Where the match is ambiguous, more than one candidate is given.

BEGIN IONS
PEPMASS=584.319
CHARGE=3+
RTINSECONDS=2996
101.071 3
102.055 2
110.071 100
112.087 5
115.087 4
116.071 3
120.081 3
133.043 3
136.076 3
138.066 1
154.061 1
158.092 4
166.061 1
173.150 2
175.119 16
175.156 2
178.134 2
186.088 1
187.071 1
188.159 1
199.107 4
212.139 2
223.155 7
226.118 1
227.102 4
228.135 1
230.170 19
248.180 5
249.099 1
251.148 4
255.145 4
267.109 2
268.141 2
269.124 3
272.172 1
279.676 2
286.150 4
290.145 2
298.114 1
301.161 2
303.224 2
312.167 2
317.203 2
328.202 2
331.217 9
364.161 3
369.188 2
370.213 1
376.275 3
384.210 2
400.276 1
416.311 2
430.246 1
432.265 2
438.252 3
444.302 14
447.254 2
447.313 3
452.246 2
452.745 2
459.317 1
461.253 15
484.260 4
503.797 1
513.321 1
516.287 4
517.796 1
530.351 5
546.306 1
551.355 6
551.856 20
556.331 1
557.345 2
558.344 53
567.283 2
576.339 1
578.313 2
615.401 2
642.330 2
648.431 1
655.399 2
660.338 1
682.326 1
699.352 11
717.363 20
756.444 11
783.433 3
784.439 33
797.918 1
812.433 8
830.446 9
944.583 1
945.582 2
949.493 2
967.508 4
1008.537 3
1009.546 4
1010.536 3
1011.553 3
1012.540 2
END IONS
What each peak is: no assignments
Candidates: no peptide assigned

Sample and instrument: Source organism: Bos taurus. Sample conditions: strain: Holstein; material: blood plasma. The peptides result from digestion with trypsin. What were the spectra measured on? Q Exactive Plus.